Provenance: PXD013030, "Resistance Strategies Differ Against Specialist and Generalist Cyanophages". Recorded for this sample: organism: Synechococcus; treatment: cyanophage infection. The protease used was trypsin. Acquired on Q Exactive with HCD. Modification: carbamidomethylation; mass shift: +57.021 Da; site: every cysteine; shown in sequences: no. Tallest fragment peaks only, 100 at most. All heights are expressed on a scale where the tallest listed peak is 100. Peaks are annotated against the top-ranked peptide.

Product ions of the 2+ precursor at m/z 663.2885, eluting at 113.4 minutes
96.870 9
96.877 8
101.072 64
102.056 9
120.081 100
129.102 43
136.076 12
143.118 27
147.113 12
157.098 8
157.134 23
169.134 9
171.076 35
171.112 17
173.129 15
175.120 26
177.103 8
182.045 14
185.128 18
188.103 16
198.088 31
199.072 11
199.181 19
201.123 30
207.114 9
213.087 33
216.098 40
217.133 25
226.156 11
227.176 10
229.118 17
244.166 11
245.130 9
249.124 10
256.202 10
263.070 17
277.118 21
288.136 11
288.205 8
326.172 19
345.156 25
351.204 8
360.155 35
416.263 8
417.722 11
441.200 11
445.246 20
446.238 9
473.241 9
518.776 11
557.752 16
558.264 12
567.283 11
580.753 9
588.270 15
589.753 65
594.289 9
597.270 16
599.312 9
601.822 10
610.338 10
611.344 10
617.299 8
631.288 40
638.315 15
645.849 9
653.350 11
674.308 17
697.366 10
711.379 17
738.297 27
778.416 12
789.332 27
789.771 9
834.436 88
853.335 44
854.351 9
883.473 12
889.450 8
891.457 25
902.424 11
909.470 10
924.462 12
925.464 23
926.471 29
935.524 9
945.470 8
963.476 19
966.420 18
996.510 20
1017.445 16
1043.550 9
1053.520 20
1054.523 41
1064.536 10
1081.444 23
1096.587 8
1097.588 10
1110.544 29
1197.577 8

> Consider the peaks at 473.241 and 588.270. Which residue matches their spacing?
Between the peaks lies a gap of 115.029, matching asparagine (N) with deamidation, for which the residue mass is 115.027.

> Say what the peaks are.
175.120	y1
738.297	y6
853.335	y7
966.420	y8
1081.444	y9
589.753	y10^2
245.130	b2
360.155	b3
473.241	b4
588.270	b5
674.308	y6-64
789.332	y7-64
902.424	y8-64
1017.445	y9-64
557.752	y10-64^2
580.753	y10-18^2
217.133	a2
445.246	a4
631.288	precursor-64^2
326.172	PDL internal
441.200	PDLN(deam) internal
102.056	Imm-E
120.081	Imm-F

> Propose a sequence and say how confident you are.
FPDLN(deam)GEETM(ox)R
Confidence: confident, 99%

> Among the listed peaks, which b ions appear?
b2, b3, b4 and b5.

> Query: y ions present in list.
y1, y6, y7, y8, y9 and y10.

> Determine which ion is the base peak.
What appears at m/z 120.081 is Imm-F, namely the immonium ion of phenylalanine.